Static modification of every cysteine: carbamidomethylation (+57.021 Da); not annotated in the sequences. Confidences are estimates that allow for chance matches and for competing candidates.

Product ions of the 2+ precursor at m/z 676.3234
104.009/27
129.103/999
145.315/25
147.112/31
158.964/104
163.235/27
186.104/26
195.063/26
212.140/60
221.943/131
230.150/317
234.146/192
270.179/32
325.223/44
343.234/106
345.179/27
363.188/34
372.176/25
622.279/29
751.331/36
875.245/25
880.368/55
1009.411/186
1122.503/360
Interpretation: TKLEEECVESK
Certainty: 99%
Molecular formula: C55H94N14O23S
Calculated mass: 1350.6337 Da
Cleavages seen: 8 of 10
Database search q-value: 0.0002
Source protein: Cytochrome b-c1 complex subunit 6, mitochondrial (BJF96_g2868, A0A2J8C9Y4)
Protein's organism: Verticillium dahliae
Residues the ladder does not order: T1-K2, C7-V8
Ions assigned: 147.112 y1, 234.146 y2, 363.188 y3, 622.279 y5, 751.331 y6, 880.368 y7, 1009.411 y8, 1122.503 y9, 230.150 b2, 343.234 b3, 129.103 y1-H2O, 345.179 y3-H2O, 212.140 b2-H2O, 325.223 b3-H2O, 372.176 internal-LEE

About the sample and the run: The analysed material came from Verticillium dahliae JR2. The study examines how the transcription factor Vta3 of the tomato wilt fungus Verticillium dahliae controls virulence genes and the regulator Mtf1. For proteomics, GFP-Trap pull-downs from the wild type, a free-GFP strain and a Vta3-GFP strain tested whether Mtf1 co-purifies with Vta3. Sample details: strain: JR2; material: mycelium; medium: potato dextrose medium; time: 5 days growth; extract: GFP-Trap pull-down eluate. The proteins underwent trypsin digestion. The measurements were made on Q Exactive HF. Note that fragments of known charge are reported as if singly charged.